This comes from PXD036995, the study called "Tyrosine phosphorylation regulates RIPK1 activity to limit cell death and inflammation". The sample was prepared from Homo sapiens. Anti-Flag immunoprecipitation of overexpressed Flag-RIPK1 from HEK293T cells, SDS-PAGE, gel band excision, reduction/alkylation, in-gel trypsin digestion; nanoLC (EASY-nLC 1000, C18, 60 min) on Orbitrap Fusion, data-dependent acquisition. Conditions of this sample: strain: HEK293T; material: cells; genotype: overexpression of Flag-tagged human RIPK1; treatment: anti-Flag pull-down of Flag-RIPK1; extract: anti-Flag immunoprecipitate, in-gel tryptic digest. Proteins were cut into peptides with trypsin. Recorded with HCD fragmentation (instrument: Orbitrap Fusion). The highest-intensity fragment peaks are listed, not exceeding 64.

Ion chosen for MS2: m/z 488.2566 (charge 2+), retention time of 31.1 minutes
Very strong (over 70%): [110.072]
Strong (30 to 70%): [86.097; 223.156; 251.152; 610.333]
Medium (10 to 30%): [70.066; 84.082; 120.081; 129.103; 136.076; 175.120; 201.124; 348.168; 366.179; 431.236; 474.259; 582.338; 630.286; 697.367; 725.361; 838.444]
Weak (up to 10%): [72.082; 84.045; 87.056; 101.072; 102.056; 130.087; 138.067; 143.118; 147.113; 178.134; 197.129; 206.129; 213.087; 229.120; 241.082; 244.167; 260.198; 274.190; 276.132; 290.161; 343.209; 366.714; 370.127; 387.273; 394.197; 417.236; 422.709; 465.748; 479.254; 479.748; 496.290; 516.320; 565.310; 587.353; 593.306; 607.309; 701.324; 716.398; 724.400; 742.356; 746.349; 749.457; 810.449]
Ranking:
1. HLDGPPSPR [95%]
Modified residues: none
Formula: C42H66N14O13
Intensity explained: 57%
Source protein: Protein PML (PML, P29590)
Precursor neutral mass: 974.499 Da
Peptide ends: one end was not made by the enzyme
Fragment assignments: 175.120 y1 | 610.333 y6 | 725.361 y7 | 838.444 y8 | 251.152 b2 | 366.179 b3 | 593.306 y6-NH3 | 348.168 b3-H2O | 223.156 a2 | 479.254 prec-H2O++ | 479.748 prec-NH3++ | 201.124 internal LD-CO | 229.120 internal LD | 70.066 imm P | 86.097 imm L/I | 110.072 imm H